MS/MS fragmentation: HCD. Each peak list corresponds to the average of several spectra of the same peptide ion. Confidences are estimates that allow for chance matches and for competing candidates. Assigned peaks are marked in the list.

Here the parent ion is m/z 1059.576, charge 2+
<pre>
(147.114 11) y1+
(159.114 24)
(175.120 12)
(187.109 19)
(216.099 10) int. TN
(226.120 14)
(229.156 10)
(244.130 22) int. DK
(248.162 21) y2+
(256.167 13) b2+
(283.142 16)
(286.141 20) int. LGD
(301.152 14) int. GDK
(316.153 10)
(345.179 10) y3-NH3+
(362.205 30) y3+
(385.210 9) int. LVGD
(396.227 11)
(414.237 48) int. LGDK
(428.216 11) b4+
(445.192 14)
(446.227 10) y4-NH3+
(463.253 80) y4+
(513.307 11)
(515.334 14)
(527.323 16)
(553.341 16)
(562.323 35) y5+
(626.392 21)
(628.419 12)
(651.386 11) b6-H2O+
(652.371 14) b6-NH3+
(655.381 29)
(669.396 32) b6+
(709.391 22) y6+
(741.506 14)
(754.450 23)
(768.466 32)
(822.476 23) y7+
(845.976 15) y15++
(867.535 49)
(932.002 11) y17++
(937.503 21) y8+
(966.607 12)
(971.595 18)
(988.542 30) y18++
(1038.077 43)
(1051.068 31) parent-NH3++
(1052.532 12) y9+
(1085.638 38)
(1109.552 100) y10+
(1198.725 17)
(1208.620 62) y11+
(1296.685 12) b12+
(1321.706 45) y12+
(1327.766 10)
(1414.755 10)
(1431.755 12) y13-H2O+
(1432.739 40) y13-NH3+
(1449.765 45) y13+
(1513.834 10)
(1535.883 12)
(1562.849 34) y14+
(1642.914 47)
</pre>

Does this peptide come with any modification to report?
Yes. The peptide carries the following: carbamylation on the N-terminus.

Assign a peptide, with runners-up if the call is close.
[+43.0058]-VLGDKIQLVGDDLFVTNTK
How sure: 99%

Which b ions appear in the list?
b2, b4, b6 and b12.

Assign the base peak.
The identity of the m/z 1109.552 peak is y10+: the last 10 residues (GDDLFVTNTK), charge 1+.

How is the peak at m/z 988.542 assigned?
The ion y18++ accounts for m/z 988.542: the last 18 residues (LGDKIQLVGDDLFVTNTK), charge 2+.